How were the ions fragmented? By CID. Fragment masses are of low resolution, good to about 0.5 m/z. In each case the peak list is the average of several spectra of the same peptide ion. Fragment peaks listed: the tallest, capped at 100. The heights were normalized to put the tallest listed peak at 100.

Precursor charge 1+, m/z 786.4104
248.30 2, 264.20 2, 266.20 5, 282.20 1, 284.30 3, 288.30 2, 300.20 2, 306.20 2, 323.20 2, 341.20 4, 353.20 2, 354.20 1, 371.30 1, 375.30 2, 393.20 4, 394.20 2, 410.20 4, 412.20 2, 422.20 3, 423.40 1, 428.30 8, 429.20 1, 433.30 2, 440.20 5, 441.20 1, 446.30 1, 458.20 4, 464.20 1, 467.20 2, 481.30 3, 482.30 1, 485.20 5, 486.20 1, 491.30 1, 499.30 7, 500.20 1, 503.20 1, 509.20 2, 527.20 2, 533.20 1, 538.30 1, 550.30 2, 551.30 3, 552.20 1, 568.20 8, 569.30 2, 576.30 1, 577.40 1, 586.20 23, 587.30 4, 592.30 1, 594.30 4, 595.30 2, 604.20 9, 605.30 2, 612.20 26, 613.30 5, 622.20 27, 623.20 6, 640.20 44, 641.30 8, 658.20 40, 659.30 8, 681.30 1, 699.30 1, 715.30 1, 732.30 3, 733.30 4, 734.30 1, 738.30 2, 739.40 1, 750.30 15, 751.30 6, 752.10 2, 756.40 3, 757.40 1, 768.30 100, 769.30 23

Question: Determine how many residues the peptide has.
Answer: Peptide length = 8 residues.

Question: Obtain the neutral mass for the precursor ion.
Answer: 785.403 Da, which is the difference m/z − 1.00728 multiplied by 1.

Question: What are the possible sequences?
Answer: SISASGHK - 0.98

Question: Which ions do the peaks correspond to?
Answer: 428.30 -> y4 or b5-H2O, 568.20 -> y6-H2O, 569.30 -> y6-H2O iso1, 586.20 -> y6, 587.30 -> y6 iso1, 612.20 -> a7, 622.20 -> b7-H2O, 623.20 -> b7-H2O iso1, 640.20 -> b7, 641.30 -> b7 iso1, 768.30 -> prec-H2O